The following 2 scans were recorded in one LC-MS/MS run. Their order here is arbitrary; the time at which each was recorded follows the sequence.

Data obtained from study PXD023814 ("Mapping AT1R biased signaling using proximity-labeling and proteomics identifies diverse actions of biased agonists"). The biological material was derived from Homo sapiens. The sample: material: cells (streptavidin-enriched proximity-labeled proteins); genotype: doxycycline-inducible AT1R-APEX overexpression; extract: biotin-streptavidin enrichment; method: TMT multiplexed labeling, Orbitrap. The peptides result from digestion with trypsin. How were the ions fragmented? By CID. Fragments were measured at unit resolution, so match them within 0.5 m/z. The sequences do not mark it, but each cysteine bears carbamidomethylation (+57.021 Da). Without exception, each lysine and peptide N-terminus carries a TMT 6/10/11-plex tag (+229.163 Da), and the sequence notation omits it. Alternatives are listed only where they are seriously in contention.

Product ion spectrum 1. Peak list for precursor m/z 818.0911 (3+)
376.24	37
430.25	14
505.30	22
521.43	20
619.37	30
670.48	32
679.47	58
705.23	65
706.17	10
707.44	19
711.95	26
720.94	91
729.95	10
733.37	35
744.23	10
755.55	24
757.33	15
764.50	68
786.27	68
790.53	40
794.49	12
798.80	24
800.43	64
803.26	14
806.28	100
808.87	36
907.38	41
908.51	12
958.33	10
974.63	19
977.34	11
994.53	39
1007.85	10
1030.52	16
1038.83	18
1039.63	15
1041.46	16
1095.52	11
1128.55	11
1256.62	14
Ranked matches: {"IINLDNESQTTSSSNNEK": "confident, 99%"}
What each peak is:
* 376.24 = y1
* 505.30 = y2
* 521.43 = b7++
* 619.37 = y3
* 670.48 = b10-H2O++
* 679.47 = b10++
* 720.94 = b11-H2O++
* 729.95 = b11++
* 733.37 = y4
* 764.50 = b12-H2O++
* 907.38 = y6
* 908.51 = y6 M+1
* 974.63 = b16++
* 994.53 = y7
* 1038.83 = b17++
* 1041.46 = b7
* 1095.52 = y8
* 1128.55 = b8
* 1256.62 = b9
RT: 12.9 min

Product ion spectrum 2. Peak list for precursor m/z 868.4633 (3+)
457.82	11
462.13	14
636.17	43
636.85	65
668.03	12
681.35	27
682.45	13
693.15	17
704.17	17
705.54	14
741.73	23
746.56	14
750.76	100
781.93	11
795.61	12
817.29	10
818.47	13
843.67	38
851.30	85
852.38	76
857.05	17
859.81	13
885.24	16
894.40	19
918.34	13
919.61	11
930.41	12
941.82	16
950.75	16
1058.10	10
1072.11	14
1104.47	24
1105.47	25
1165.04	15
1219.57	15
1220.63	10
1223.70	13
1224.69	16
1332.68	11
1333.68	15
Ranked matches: {"TKPENQDIDWTLLEGETR": "confident, 99%"}
What each peak is:
* 457.82 = b4++
* 462.13 = y4
* 636.85 = b7++
* 693.15 = b8++
* 704.17 = y6
* 750.76 = b9++
* 817.29 = y7
* 843.67 = b10++
* 894.40 = b11++
* 918.34 = y8
* 950.75 = b12++
* 1104.47 = y9
* 1165.04 = b16++
* 1219.57 = y10
* 1220.63 = y10 M+1
* 1332.68 = y11
RT: 23.1 min